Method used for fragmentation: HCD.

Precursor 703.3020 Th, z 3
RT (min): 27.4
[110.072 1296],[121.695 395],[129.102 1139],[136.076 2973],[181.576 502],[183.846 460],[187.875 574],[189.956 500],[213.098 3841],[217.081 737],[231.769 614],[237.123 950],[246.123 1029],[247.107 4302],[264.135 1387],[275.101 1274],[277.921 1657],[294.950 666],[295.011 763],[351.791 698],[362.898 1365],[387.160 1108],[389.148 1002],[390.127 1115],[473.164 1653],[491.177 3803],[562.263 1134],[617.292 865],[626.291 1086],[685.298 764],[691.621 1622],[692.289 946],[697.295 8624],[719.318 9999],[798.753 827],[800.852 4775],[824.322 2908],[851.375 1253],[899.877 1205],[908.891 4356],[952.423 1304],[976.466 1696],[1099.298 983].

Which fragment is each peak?
y2 (213.098), y4 (387.160), y8 (824.322), y9 (952.423), y12^2 (626.291), y14^2 (719.318), y15^2 (800.852), y16^2 (851.375), y17^2 (908.891), y12-H2O^2 (617.292), y17-H2O^2 (899.877), b2-NH3 (275.101), b3-H2O (389.148), b3-NH3 (390.127), b4-NH3 (491.177), a2 (264.135), precursor-H2O^3 (697.295), int DT (217.081), immonium H (110.072), immonium Y (136.076)

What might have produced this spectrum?
QYDTYGEEGLKDGHQSSHG, near certain

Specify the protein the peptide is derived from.
DnaJ homolog subfamily B member 11 (DNAJB11, Q9UBS4), residues 85 to 103.

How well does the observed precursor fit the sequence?
A theoretical m/z of 703.3032 puts the error at -1.8 ppm.

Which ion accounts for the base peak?
Peak m/z 719.318 -> y14^2: the last 14 residues (GEEGLKDGHQSSHG), charge 2+.

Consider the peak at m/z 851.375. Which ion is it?
m/z 851.375: y16^2, the last 16 residues (TYGEEGLKDGHQSSHG), charge 2+.